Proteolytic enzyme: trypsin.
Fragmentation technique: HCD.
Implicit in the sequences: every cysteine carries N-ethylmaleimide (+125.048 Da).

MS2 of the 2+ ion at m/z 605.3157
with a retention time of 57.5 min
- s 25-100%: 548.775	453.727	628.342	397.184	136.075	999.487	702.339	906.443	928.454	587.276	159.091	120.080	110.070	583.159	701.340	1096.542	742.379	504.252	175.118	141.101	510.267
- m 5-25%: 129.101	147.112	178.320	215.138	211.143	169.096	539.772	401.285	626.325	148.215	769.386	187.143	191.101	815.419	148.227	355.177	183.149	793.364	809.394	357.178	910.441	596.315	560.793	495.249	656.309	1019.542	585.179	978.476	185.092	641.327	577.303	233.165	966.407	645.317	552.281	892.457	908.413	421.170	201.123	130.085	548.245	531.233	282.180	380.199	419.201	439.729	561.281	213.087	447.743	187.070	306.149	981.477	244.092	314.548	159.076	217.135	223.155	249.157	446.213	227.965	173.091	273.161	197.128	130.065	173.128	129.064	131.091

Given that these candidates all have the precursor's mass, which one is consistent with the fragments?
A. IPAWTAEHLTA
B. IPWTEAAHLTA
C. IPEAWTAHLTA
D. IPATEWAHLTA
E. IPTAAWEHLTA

Select A (IPAWTAEHLTA). Matching the b and y ions to the spectrum gives 15 for A, 11 for B, 11 for C, 13 for D and 11 for E.

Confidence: near certain, 99%
Peak labels:
H immonium	110.07
W immonium	159.09
y2-H2O	173.09
a2	183.15
y2	191.10
b2	211.14
b3	282.18
int. PAW	355.18
b8++	453.73
b9++	510.27
y10-H2O++	539.77
y10++	548.78
y5-H2O	552.28
b10++	560.79
precursor-H2O++	596.32
y6	641.33
y7	742.38
b7	769.39
b8	906.44
y8-H2O	910.44
y8	928.45
y9-H2O	981.48
y9	999.49
b9	1019.54
y10	1096.54